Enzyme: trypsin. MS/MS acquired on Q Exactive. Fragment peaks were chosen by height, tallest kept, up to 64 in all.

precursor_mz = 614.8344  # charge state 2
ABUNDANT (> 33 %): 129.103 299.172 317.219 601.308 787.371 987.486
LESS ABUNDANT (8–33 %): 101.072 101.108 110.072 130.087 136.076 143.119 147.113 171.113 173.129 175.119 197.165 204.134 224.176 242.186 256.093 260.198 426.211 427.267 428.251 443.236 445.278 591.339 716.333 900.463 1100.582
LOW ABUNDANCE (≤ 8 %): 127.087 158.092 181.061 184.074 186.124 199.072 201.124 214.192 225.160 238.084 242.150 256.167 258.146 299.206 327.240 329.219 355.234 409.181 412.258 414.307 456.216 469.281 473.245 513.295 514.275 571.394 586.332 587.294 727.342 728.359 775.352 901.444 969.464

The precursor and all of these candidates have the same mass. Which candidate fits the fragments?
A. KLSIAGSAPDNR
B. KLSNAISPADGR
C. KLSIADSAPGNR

C, sequence KLSIADSAPGNR. The b and y ions that match come to 8 for A, 6 for B and 11 for C.

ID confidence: firm
What each peak is: 987.486 is y10; 601.308 is y6; 787.371 is y8; 175.119 is y1; 426.211 is y4-NH3; 443.236 is y4; 716.333 is y7; 900.463 is y9; 1100.582 is y11; 242.186 is b2; 224.176 is b2-H2O; 101.108 is a1; 158.092 is y1-NH3; 329.219 is b3; 514.275 is y5; 225.160 is b2-NH3; 214.192 is a2